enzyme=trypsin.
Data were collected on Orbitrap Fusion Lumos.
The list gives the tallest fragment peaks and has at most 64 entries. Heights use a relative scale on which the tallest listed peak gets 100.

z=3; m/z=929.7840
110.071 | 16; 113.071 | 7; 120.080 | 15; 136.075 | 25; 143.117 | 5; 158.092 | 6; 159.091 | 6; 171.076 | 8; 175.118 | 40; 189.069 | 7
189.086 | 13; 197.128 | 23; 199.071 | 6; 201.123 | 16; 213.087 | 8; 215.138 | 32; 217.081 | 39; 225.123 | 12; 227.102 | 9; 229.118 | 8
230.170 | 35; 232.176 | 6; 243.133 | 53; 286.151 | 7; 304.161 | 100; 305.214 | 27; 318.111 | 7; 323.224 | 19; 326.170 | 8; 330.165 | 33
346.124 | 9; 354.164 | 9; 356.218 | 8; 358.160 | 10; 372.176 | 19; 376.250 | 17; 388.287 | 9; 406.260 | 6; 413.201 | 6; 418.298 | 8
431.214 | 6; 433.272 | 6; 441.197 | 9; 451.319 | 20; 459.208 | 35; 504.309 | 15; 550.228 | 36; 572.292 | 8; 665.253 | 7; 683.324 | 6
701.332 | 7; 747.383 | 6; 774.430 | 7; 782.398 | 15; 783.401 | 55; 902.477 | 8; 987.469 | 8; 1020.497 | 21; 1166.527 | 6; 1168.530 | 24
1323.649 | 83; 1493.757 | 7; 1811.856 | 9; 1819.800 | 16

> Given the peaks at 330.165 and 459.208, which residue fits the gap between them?
The separation is 129.043, consistent with glutamate (E) at residue mass 129.043.

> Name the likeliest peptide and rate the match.
TDIELEIYGMEGIPEK(tmtpro)DMDER
How sure: almost certain, 99%

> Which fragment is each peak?
136.075 is Imm-Y; 158.092 is y1-NH3; 175.118 is y1; 189.069 is internal-GM; 189.086 is a2; 199.071 is b2-H2O; 201.123 is internal-DI-CO; 215.138 is internal-IE-CO; 217.081 is b2; 225.123 is internal-IE-H2O; 227.102 is internal-PE; 229.118 is internal-DI; 243.133 is internal-IE; 286.151 is y2-H2O; 304.161 is y2; 305.214 is tag ion; 318.111 is internal-GME; 330.165 is b3; 354.164 is internal-ELE-H2O; 356.218 is internal-IEL; 358.160 is internal-DIE; 372.176 is internal-ELE; 431.214 is a4; 441.197 is b4-H2O; 459.208 is b4; 550.228 is y4; 572.292 is b5; 665.253 is y5; 683.324 is b6-H2O; 701.332 is b6; 747.383 is y10^2+; 774.430 is internal-PEK(tmtpro)D; 987.469 is y14^2+; 1020.497 is internal-PEK(tmtpro)DMD; 1323.649 is y8; 1493.757 is y10

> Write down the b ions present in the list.
b2, b3, b4, b5 and b6.